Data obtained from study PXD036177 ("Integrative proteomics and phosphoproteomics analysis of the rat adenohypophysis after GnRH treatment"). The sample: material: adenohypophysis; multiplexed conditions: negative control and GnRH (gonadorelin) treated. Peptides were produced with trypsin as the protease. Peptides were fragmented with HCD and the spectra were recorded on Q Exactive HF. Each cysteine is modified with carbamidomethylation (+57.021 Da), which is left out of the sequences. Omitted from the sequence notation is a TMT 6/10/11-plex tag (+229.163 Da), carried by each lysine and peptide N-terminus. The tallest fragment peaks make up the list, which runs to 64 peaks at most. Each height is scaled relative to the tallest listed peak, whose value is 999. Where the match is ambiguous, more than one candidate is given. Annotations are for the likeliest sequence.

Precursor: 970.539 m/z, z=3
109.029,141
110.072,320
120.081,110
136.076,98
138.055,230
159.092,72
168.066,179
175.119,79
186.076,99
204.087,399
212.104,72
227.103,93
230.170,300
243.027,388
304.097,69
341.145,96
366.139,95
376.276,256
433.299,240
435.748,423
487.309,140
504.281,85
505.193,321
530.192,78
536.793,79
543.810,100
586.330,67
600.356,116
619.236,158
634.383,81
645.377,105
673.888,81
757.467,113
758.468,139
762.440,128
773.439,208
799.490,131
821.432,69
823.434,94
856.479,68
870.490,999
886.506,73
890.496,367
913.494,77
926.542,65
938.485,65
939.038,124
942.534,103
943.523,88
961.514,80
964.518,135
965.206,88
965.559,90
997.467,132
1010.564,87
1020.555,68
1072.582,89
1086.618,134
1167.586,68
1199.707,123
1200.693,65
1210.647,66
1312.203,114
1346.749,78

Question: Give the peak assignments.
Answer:
| m/z | ion |
|---|---|
| 110.072 | imm H |
| 120.081 | imm F |
| 230.170 | intact tag |
| 341.145 | internal PAGD |
| 376.276 | y1 |
| 433.299 | y2 |
| 435.748 | y7^2 |
| 487.309 | b3 |
| 504.281 | y8^2 |
| 634.383 | b4 |
| 762.440 | b5 |
| 773.439 | y6 |
| 870.490 | y7 |
| 890.496 | b6 |
| 964.518 | p-H2O^3 |
| 1010.564 | y18^2 |
| 1020.555 | b17^2 |
| 1086.618 | b8 |
| 1199.707 | b9 |
| 1346.749 | b10 |

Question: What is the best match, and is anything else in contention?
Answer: {"SAVFQQPVIFLGADVTHPPAGDGK": 0.99}

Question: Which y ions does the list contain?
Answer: y1, y2, y6, y7, y8 and y18.